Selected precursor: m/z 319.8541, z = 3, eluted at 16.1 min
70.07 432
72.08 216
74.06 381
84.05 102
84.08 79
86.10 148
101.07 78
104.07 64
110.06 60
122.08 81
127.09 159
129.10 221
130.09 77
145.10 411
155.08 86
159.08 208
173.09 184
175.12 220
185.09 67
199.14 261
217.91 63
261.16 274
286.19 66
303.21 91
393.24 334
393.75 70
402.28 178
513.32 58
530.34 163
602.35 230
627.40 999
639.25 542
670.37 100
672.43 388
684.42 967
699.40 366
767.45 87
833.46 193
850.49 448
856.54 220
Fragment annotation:
P immonium	70.07
V immonium	72.08
T immonium	74.06
Q-NH3 immonium	84.05
K-NH3 immonium	84.08
Q immonium	101.07
a2	145.10
b2-H2O	155.08
TG internal	159.08
b2	173.09
y1	175.12
y2-NH3	286.19
y2	303.21
y7 2+	393.24
y3	402.28
y4-NH3	513.32
y4	530.34
y5	627.40
y6	684.42
y7-H2O	767.45
Best hit: ATTGPQVKR
Confidence: 99%
Share of listed intensity explained: 57%
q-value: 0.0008
Protein match: Zinc finger CCCH domain-containing protein 18 (ZC3H18, Q86VM9)
Species: Homo sapiens

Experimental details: Sample: Homo sapiens. Protease digestion: not performed. Measurements were performed with orbitrap as the instrument.